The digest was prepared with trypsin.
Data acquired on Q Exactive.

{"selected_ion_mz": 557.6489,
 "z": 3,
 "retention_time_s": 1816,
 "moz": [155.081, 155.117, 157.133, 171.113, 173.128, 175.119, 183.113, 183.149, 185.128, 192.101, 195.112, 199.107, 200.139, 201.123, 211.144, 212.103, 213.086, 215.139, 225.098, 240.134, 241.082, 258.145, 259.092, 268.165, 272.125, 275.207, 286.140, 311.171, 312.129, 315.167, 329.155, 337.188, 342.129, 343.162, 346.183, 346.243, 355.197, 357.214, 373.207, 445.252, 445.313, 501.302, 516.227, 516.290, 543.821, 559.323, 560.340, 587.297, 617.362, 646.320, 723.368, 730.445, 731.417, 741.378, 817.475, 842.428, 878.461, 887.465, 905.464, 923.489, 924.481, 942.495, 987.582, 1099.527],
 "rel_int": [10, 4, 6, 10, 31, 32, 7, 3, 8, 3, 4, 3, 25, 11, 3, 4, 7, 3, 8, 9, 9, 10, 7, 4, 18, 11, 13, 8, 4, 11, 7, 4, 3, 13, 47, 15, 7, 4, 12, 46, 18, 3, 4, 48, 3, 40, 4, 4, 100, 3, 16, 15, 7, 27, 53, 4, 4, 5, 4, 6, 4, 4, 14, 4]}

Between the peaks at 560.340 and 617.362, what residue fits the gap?
They sit 57.022 apart, and that matches glycine (G) (residue mass 57.021).

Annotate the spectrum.
* 275.207 = y2+
* 346.243 = y3+
* 445.313 = y4+
* 560.340 = y5+
* 617.362 = y6+
* 730.445 = y7+
* 817.475 = y8+
* 987.582 = y10+
* 357.214 = b3+
* 587.297 = b5+
* 741.378 = b7+
* 211.144 = b2-NH3+
* 723.368 = b7-H2O+
* 923.489 = b9-H2O+
* 240.134 = internal-GLS-H2O
* 258.145 = internal-GLS
* 268.165 = internal-PGL
* 272.125 = internal-GDV
* 286.140 = internal-IGD
* 343.162 = internal-GDVA
* 355.197 = internal-PGLS

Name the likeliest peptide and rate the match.
VKEETPGLSIGDVAKK (99%)